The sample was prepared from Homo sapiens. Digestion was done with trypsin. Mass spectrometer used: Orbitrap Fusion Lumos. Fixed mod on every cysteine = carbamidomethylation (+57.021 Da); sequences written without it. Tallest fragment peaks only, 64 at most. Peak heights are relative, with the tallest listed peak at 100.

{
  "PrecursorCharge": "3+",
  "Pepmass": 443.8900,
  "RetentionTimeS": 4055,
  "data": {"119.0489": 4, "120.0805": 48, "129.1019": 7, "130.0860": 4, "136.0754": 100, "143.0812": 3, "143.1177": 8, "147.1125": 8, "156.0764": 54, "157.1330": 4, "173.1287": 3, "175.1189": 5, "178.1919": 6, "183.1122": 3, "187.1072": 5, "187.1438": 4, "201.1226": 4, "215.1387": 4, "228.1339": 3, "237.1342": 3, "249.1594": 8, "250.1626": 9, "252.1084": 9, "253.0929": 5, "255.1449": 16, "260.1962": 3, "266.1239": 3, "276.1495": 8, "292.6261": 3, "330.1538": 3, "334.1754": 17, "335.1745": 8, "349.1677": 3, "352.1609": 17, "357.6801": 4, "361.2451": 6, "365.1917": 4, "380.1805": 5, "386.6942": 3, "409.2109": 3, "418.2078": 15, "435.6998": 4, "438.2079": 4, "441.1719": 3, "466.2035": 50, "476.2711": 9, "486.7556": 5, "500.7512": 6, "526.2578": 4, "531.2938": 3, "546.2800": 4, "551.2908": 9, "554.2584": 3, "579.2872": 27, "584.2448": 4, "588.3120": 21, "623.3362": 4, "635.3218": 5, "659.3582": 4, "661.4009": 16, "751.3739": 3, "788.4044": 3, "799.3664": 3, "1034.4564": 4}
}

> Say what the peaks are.
136.0754 is imm(Y), 156.0764 is y1, 187.1072 is a2, 228.1339 is internal-NI, 237.1342 is y2-H2O, 252.1084 is internal-HN, 255.1449 is y2, 334.1754 is internal-IYG, 352.1609 is b3, 365.1917 is internal-HNI, 418.2078 is y3, 438.2079 is a4, 466.2035 is b4, 531.2938 is y4, 551.2908 is a5, 579.2872 is b5, 588.3120 is y5, 751.3739 is y6, 799.3664 is b7

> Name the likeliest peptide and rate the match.
DVHNIYGLYVH
Assignment confidence: near certain

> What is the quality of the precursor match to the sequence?
m/z (calc) = 443.8911; error = -2.4 ppm.

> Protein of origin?
Neutral alpha-glucosidase AB (GANAB, Q14697), residues 570 to 580.

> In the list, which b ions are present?
b3, b4, b5 and b7.

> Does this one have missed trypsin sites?
None were missed.